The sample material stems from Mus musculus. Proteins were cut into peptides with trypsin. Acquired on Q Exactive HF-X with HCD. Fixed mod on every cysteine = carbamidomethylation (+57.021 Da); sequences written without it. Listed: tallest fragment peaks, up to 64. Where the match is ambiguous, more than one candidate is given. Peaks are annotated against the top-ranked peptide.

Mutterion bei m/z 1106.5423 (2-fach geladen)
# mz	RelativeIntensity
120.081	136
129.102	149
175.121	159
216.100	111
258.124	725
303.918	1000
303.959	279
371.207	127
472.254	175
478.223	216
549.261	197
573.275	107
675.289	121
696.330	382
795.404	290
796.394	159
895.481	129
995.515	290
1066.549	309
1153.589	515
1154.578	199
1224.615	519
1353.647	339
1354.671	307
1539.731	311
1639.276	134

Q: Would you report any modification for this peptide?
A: No, none to report.

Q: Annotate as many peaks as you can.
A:
175.121 → y1 +R
478.223 → y4 +STD
549.261 → y5 +A
696.330 → y6 +F
795.404 → y7 +V
995.515 → y9 +TV
1066.549 → y10 +A
1153.589 → y11 +S
1224.615 → y12 +A
1353.647 → y13 +E
1539.731 → y14 +W
258.124 → b2 +AW
371.207 → b3 +I
472.254 → b4 +T
120.081 → immonium F

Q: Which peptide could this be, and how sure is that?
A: AWITNSWEASATVVFASTDR
Confidence: confident

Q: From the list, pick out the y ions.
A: y1, y4, y5, y6, y7, y9, y10, y11, y12, y13 and y14.

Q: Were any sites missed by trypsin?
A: No, none.

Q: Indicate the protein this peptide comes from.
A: Short-chain specific acyl-CoA dehydrogenase, mitochondrial (Acads, Q07417), residues 184 to 203.